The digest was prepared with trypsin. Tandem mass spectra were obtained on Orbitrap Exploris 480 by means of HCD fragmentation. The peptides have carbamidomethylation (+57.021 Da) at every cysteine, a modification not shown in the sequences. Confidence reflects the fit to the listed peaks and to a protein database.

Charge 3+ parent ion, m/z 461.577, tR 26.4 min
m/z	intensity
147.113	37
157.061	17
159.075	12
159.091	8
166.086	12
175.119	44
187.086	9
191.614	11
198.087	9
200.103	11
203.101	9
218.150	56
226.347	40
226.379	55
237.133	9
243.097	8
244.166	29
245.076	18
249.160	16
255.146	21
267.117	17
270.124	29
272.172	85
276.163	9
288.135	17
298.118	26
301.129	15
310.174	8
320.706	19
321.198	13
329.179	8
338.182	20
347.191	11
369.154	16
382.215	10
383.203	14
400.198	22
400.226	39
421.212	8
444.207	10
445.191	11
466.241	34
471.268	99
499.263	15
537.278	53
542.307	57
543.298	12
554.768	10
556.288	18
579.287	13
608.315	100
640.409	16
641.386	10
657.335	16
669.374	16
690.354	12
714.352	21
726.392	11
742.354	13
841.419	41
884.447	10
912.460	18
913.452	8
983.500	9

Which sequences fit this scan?
#1 VYHVGLGDAAQPR (99%)

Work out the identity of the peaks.
y1 175.119; y2-NH3 255.146; y2 272.172; y3-NH3 383.203; b3 400.198; y3 400.226; b8(2+) 421.212; y4 471.268; b4 499.263; y5 542.307; b5 556.288; y6 657.335; b6 669.374; y7 714.352; b7 726.392; b8 841.419; y9 884.447; b9 912.460; b10 983.500

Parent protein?
Extracellular sulfatase Sulf-2 (SULF2, Q8IWU5), residues 548 to 560.

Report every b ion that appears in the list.
b3, b4, b5, b6, b7, b8, b9 and b10.

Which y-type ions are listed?
y1, y2, y3, y4, y5, y6, y7 and y9.

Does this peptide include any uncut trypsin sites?
No missed cleavages.